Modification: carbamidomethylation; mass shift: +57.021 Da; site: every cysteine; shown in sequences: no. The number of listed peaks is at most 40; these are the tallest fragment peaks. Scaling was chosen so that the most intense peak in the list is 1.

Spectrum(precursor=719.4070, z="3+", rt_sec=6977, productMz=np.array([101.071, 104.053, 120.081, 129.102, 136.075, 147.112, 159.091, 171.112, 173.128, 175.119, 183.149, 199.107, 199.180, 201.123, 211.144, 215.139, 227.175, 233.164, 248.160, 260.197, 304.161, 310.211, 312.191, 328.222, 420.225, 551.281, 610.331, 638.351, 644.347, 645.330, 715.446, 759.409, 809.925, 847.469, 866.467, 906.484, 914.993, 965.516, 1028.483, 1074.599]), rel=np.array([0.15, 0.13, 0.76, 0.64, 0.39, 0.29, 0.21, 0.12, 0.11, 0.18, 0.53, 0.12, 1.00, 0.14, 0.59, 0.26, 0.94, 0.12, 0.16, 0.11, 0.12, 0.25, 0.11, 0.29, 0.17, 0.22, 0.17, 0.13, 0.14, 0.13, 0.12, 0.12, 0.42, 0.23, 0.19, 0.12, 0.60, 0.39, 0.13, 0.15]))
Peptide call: ILTPLTDQTVNLGKEICLK
Est. probability: 0.99
Formula: C95H166N24O30S
Calculated monoisotopic mass: 2155.1922 Da
Bonds covered: 9 of 18
Species: Homo sapiens
Order not shown by the fragments: T6-V10, N11-L12, G13-I16
Fragment matches: 199.180: a2; 227.175: b2; 129.102: y1-H2O; 914.993: y16^2; 211.144: internal-PL; 183.149: internal-PL-CO; 809.925: y14^2; 965.516: y17^2; 147.112: y1; 328.222: b3; 215.139: internal-LT; 310.211: b3-H2O; 847.469: y7; 866.467: y15^2; 420.225: y3; 610.331: y16^3; 101.071: imm Q; 1074.599: y9; 201.123: internal-TV; 644.347: y5-H2O; 645.330: y5-NH3; 906.484: y16-NH3^2; 171.112: internal-LG; 199.107: internal-TP; 312.191: internal-LTP; 260.197: y2; 173.128: internal-TV-CO

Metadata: The sample was taken from Homo sapiens. Proteolysis was carried out with trypsin. Peptide fragmentation: HCD.